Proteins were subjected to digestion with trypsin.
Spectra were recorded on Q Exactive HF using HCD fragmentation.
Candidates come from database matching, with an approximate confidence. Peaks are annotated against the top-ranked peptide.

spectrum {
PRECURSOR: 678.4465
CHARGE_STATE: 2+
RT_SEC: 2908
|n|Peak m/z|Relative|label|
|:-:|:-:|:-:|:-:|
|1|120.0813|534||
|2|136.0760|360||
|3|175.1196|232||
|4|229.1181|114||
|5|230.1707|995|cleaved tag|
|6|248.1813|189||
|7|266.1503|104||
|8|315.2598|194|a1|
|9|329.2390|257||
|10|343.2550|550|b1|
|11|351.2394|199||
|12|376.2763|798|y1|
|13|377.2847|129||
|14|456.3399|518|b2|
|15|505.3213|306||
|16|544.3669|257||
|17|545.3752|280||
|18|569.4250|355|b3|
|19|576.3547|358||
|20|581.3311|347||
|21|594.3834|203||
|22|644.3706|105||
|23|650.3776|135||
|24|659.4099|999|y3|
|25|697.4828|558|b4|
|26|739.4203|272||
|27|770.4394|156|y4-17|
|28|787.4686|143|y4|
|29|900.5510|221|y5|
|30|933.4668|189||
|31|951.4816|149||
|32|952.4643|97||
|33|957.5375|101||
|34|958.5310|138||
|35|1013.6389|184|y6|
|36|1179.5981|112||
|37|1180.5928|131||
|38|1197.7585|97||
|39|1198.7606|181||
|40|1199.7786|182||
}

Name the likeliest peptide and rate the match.
[TMT6plex]-LILQPWK[TMT6plex]
Conf.: 99%
Probably co-isolated: [TMT6plex]-FGFPEGSVELYAEK[TMT6plex]/3 at m/z 677.70, with y2 505.3213, y3 576.3547, b3 581.3311, y4 739.4203, b7 951.4816, b9 1179.5981